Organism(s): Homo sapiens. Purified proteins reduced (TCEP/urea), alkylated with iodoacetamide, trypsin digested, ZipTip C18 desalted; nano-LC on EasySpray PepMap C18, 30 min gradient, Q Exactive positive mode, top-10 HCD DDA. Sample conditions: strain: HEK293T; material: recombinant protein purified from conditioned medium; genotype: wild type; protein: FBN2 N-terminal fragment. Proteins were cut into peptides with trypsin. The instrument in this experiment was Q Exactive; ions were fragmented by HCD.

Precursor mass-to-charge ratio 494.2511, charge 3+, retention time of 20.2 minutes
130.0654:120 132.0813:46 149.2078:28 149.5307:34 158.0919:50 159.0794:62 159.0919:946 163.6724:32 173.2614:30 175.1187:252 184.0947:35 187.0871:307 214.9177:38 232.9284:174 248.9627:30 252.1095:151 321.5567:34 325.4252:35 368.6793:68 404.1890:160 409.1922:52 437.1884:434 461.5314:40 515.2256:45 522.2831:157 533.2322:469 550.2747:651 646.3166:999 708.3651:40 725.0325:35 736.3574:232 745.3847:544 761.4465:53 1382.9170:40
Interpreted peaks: 175.1187 is y_1 +R, 404.1890 is y_3 +ND, 533.2322 is y_4 +E, 646.3166 is y_5 +L, 745.3847 is y_6 +V, 252.1095 is b_2 +HN, 437.1884 is b_4 +GQ, 550.2747 is b_5 +I, 736.3574 is b_6 +W, 368.6793 is b_6++, 158.0919 is y_1-NH3, 515.2256 is y_4-H2O, 409.1922 is a_4, 159.0919 is Imm-W
Top hit: HNGQIWVLENDR (very strong, 99%)
PTMs: none
Molecular formula: C64H97N21O20
Theoretical neutral mass: 1479.7219 Da
Explained intensity: 79%
Backbone bonds with an ion: 8 of 11
Protein: Protein kinase C-binding protein NELL2 (NELL2, Q99435)
Location: 648-659
Organism: Homo sapiens
Measured neutral mass: 1479.731 Da
Stretches of unproven order: H1-N2, G3-Q4, N10-D11